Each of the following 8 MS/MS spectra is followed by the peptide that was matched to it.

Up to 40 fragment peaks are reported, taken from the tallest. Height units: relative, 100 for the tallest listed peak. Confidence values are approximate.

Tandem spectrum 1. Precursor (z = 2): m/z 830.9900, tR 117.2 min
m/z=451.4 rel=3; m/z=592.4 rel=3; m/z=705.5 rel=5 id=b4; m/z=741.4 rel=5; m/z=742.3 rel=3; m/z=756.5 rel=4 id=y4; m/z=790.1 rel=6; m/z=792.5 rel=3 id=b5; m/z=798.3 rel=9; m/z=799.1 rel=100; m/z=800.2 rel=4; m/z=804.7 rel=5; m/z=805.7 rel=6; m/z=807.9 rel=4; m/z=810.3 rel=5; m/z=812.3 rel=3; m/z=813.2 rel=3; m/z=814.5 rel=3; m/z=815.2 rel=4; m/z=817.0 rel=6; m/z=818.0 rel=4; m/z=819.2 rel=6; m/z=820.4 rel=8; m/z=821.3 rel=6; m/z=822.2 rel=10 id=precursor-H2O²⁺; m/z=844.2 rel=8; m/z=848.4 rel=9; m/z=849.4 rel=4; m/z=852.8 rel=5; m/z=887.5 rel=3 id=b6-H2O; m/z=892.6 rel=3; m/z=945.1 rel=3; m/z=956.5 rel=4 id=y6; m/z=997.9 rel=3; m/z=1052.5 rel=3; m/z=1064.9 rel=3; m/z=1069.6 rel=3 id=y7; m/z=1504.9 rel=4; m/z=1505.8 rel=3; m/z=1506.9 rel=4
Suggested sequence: [TMTpro]-SSLLSLM[Oxidation]TGK[TMTpro]
Certainty: 90%
Formula: C60[13C]14H131N13[15N]4O22S | Intensity explained: 12% | Cleavages seen: 4 of 9 | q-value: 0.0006 | Taxon: Homo sapiens

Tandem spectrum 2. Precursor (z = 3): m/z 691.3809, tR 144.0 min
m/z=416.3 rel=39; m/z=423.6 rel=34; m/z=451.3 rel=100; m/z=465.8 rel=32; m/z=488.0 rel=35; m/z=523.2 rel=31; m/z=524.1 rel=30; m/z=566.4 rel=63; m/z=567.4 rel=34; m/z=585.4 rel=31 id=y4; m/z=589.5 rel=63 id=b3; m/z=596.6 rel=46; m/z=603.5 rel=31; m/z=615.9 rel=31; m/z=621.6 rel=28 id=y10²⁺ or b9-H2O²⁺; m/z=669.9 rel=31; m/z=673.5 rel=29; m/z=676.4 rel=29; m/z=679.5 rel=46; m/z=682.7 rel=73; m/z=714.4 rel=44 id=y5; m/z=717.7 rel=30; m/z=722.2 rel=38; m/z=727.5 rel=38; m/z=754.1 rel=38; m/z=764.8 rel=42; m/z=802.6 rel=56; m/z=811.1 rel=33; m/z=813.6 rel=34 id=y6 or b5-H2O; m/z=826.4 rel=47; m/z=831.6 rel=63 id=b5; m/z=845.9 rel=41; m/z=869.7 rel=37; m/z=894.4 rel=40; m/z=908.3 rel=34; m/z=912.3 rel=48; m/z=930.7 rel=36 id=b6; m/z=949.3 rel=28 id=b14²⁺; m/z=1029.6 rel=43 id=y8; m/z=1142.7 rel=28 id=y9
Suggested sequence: [TMTpro]-QGVLEVLSEVEC[Carbamidomethyl]HLR
Certainty: 99%
Formula: C83[13C]7H151N23[15N]2O28S | Intensity explained: 24% | Cleavages seen: 7 of 14 | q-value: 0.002 | Taxon: Homo sapiens

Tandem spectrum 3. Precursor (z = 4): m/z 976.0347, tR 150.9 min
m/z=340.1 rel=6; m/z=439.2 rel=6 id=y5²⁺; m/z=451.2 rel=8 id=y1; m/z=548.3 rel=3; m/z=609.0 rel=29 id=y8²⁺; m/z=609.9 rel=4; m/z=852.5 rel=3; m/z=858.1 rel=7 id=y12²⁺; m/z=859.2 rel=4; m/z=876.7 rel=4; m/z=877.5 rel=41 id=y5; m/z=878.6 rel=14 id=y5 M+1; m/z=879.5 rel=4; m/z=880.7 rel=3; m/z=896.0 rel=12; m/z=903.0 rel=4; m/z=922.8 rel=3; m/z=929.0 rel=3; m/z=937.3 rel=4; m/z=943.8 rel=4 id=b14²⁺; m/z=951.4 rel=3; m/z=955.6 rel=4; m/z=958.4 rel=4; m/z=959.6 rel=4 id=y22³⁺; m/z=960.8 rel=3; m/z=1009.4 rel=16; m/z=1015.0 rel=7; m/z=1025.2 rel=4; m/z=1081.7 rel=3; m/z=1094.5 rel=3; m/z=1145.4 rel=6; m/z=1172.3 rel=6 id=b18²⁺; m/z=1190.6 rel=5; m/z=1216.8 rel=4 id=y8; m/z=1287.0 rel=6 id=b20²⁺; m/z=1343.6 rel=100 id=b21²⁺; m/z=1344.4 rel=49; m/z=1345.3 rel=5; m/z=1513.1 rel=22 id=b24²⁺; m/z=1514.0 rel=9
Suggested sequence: [TMTpro]-LPPEVANFMQLVELDVSRNDIPEIPESIK[TMTpro]
Certainty: 90%
Formula: C163[13C]14H288N38[15N]4O53S | Intensity explained: 58% | Cleavages seen: 8 of 28 | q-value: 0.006 | Taxon: Homo sapiens

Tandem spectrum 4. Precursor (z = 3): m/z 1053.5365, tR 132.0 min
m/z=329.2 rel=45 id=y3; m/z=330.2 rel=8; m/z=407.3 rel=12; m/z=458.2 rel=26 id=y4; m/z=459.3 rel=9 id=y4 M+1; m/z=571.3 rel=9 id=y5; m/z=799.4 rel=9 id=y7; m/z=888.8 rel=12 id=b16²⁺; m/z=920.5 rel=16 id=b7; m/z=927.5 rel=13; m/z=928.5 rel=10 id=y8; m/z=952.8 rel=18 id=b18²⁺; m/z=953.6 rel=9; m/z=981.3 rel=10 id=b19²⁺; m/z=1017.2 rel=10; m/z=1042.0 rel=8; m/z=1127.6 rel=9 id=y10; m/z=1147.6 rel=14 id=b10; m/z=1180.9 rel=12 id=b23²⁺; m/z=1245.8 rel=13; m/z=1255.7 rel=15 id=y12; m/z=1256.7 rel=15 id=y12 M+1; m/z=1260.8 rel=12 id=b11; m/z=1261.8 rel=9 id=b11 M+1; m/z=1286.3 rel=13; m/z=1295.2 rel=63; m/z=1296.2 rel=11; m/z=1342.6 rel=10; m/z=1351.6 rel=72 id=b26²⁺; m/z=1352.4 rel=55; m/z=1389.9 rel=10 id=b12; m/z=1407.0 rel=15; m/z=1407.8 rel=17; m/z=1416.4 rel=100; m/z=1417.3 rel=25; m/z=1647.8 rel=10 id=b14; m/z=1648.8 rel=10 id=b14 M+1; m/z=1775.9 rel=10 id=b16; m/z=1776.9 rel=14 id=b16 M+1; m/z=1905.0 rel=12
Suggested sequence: [TMTpro]-ESAASGLGGLLEEEGAGAGAAQEEVLEPGR
Certainty: 90%
Formula: C126[13C]7H217N35[15N]2O51 | Intensity explained: 49% | Cleavages seen: 14 of 29 | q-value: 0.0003 | Taxon: Homo sapiens

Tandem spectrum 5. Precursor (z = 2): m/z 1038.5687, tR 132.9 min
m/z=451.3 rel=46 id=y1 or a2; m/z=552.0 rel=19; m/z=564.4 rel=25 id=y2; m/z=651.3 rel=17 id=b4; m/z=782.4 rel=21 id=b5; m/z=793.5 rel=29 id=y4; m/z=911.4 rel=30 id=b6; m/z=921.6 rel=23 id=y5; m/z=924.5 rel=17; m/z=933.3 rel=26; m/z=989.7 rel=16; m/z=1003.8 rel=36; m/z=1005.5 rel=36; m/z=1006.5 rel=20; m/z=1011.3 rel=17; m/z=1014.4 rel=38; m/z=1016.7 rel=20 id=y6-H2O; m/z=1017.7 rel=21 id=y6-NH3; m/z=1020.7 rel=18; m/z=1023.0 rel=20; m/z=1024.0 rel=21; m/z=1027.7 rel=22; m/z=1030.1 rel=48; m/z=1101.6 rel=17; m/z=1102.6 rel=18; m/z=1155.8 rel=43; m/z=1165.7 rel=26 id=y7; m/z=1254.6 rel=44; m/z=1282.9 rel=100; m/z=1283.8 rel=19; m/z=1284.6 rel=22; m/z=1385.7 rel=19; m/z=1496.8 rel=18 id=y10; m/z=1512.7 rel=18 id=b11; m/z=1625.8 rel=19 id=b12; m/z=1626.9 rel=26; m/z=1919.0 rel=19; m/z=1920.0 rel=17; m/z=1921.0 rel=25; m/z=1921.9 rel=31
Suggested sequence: [TMTpro]-SSTAMEMLQTQLK[TMTpro]
Certainty: 99%
Formula: C76[13C]14H156N18[15N]4O28S2 | Intensity explained: 29% | Cleavages seen: 8 of 12 | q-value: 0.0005 | Taxon: Homo sapiens

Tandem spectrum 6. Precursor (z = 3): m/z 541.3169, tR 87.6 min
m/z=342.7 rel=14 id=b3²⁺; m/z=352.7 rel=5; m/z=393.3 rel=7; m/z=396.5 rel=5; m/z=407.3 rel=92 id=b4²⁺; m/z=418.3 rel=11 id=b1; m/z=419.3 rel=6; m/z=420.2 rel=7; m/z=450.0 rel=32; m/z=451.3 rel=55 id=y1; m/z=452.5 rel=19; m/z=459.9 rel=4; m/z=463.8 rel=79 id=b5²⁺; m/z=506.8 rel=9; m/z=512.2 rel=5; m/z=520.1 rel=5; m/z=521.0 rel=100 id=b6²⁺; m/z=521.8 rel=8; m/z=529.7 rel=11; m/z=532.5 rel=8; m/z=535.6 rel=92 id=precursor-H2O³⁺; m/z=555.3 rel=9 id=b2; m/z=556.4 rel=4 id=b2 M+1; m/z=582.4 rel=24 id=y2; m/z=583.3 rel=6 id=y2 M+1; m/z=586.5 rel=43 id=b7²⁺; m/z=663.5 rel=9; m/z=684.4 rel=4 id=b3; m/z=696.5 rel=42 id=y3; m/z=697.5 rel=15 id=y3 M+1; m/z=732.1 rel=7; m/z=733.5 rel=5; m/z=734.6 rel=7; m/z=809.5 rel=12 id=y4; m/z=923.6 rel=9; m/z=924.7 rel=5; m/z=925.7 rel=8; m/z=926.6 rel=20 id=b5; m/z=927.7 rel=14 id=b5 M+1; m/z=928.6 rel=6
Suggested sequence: [TMTpro]-LHEEINMK[TMTpro]
Certainty: 99%
Formula: C59[13C]14H122N14[15N]4O20S | Intensity explained: 77% | Cleavages seen: 7 of 7 | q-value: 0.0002 | Taxon: Homo sapiens

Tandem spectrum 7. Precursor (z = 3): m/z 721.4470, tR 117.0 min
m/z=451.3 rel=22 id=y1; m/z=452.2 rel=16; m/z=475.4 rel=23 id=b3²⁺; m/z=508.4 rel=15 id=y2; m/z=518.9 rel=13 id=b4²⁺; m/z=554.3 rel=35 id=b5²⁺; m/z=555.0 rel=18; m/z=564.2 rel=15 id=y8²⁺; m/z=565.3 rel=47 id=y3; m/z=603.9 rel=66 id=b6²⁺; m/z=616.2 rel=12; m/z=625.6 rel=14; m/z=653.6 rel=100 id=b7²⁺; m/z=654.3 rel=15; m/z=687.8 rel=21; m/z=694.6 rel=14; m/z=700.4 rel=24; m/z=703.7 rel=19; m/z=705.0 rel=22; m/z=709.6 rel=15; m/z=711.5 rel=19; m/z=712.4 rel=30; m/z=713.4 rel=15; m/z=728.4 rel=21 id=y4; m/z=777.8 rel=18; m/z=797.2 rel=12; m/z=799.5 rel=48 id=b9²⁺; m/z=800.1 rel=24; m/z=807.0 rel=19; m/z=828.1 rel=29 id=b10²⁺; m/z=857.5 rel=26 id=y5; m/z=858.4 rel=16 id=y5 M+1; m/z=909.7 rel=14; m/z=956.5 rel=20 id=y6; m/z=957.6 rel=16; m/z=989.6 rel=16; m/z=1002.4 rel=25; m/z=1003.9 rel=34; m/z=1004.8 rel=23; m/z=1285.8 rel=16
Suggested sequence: [TMTpro]-K[TMTpro]LVSAVVEYGGK[TMTpro]
Certainty: 99%
Formula: C81[13C]21H171N17[15N]6O26 | Intensity explained: 51% | Cleavages seen: 9 of 11 | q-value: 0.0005 | Taxon: Homo sapiens

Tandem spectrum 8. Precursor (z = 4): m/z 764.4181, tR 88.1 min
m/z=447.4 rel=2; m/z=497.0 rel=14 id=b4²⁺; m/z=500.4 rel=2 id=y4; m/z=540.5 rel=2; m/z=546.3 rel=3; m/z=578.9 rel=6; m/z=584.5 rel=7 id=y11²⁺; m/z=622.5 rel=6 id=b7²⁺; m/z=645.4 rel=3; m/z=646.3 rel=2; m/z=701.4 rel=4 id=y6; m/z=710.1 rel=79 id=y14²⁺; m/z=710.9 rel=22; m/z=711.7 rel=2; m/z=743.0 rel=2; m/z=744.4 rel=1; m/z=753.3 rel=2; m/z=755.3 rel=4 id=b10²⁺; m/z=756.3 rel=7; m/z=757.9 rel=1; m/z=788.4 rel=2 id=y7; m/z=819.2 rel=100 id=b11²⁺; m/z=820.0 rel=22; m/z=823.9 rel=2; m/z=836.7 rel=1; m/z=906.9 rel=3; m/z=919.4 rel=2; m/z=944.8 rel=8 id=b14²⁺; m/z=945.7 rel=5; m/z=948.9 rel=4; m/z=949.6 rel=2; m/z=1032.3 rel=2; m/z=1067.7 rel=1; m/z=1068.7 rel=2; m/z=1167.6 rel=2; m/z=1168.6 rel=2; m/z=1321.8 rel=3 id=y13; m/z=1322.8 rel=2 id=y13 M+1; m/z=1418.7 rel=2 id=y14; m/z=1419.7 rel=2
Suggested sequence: [TMTpro]-GTPK[TMTpro]PPGPPAQPPGPPNASSNPDLR
Certainty: 90%
Formula: C123[13C]14H218N34[15N]4O40 | Intensity explained: 69% | Cleavages seen: 9 of 24 | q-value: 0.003 | Taxon: Homo sapiens

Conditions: Species of origin: Homo sapiens. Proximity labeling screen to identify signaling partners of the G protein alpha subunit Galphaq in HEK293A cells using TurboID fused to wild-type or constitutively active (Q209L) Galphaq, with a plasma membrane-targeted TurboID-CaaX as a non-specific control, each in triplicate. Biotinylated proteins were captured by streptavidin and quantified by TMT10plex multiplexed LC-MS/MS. Recorded for this sample: strain: HEK293A; material: cells; extract: streptavidin pulldown of biotinylated proteins; multiplexed conditions: Galphaq(Q209L)-TurboID, Galphaq(wild type)-TurboID, TurboID-CaaX control. Digested with trypsin. Which instrument and fragmentation? Orbitrap Fusion and CID. MS2 resolution: low (0.5 m/z tolerance).